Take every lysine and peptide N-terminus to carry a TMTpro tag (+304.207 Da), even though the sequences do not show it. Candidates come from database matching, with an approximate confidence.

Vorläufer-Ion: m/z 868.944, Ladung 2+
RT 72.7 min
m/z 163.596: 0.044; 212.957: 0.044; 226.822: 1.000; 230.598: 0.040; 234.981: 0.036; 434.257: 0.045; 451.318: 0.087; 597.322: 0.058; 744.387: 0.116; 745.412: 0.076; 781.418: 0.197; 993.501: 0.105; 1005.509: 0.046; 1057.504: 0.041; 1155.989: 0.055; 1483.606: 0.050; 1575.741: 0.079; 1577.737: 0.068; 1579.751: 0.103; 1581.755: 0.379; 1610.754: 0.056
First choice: EYFPDTFSTAVR
ID confidence: probable, 90%
PTMs: only the fixed ones
Share of listed intensity explained: 21%
Measured neutral mass: 1735.873 Da
Annotation:
  781.418 y7
  744.387 b3
  993.501 y9
  597.322 b2
  434.257 b1
  1057.504 b6

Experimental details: Proteins were cut into peptides with trypsin. Acquisition instrument: Orbitrap Fusion Lumos.